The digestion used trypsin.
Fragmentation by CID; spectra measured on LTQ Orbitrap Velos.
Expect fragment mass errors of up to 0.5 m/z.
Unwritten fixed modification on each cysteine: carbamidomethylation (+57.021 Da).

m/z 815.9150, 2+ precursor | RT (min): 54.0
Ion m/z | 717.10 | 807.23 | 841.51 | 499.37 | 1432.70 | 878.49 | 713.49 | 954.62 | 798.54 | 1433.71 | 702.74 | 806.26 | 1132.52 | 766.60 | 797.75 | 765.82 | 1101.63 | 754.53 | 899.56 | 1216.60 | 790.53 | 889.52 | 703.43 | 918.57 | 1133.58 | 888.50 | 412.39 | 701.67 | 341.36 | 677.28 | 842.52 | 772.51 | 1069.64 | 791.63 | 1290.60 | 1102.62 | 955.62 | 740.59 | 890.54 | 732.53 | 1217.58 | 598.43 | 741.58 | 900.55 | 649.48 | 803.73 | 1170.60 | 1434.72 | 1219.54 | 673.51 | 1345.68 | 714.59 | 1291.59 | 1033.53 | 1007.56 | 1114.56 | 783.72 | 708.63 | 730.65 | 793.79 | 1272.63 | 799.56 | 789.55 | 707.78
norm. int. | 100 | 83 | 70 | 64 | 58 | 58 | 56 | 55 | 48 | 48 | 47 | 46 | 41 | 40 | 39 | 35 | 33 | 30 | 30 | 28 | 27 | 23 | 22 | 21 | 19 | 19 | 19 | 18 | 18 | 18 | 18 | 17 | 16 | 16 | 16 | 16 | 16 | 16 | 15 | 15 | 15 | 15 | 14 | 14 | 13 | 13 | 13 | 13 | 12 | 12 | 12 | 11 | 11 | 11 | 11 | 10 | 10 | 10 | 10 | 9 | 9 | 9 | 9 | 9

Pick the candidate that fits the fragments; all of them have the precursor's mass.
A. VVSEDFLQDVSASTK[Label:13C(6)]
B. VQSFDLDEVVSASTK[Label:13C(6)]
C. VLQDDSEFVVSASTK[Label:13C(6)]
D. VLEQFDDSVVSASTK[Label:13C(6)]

A; VVSEDFLQDVSASTK[Label:13C(6)]. Number of matched b and y ions: 21 for A, 10 for B, 9 for C and 11 for D.

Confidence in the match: 99%
Fragment matches:
  717.10 y13++
  807.23 p-H2O++
  841.51 y8
  499.37 y5
  1432.70 y13
  713.49 y7
  954.62 y9
  1433.71 y13 iso1
  1132.52 b10
  766.60 y14++
  1101.63 y10
  1216.60 y11
  790.53 b7
  918.57 b8
  1133.58 b10 iso1
  412.39 y4
  341.36 y3
  677.28 b6
  842.52 y8 iso1
  772.51 b7-H2O
  791.63 b7 iso1
  1290.60 b12
  1102.62 y10 iso1
  955.62 y9 iso1
  1217.58 y11 iso1
  598.43 y6
  649.48 a6
  1219.54 b11
  673.51 y12++
  1345.68 y12
  714.59 y7 iso1
  1291.59 b12 iso1
  1033.53 b9
  1114.56 b10-H2O
  1272.63 b12-H2O